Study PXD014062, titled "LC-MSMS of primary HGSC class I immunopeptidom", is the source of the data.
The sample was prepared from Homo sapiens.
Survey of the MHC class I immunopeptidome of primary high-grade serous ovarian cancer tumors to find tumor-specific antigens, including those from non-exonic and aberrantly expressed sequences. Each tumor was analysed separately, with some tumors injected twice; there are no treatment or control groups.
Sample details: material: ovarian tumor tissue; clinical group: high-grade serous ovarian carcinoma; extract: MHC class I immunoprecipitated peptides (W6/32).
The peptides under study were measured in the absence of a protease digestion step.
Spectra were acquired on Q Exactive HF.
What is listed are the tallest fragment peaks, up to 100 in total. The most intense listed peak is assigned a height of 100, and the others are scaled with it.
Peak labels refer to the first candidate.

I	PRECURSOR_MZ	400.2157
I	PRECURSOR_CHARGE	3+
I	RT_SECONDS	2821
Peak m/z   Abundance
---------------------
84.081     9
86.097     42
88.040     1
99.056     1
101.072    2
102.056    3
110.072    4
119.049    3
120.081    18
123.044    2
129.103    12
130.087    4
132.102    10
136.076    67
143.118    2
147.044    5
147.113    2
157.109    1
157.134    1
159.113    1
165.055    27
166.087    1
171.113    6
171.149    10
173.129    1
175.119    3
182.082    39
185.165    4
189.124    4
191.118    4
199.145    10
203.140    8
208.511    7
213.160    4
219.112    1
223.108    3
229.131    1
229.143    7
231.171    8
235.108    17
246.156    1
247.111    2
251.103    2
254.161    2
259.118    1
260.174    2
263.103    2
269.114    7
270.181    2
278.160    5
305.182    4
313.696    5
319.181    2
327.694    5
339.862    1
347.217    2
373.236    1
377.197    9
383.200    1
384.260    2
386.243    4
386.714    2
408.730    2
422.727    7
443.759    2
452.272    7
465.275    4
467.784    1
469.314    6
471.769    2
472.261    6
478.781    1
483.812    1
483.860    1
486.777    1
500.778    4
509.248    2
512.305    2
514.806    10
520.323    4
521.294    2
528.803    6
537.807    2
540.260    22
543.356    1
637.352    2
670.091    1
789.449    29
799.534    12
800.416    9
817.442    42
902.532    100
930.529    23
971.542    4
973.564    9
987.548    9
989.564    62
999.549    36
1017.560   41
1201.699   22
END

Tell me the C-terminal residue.
Y = tyrosine.

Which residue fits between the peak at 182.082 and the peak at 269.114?
Gap of 87.032 observed, consistent with residue mass 87.032 for serine (S).

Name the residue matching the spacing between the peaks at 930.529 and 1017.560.
A difference of 87.031 is observed; it matches serine (S), residue mass 87.032.

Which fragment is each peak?
- y(1), 182.08
- y(2), 269.11
- b(4)^2, 278.16
- b(5)^2, 327.69
- b(6), 817.44
- b(7), 930.53
- b(8), 1017.56
- y(2)-H2O, 251.10
- b(5)-NH3, 637.35
- b(5)-NH3^2, 319.18
- b(8)-H2O, 999.55
- a(6), 789.45
- a(7), 902.53
- a(8), 989.56
- imm(L/I), 86.10
- imm(Q), 101.07
- imm(Y), 136.08

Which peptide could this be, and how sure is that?
  NQRRVYISY (99%)

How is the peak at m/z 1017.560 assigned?
mz=1017.560; ion=b(8); description=the first 8 residues (NQRRVYIS), charge 1+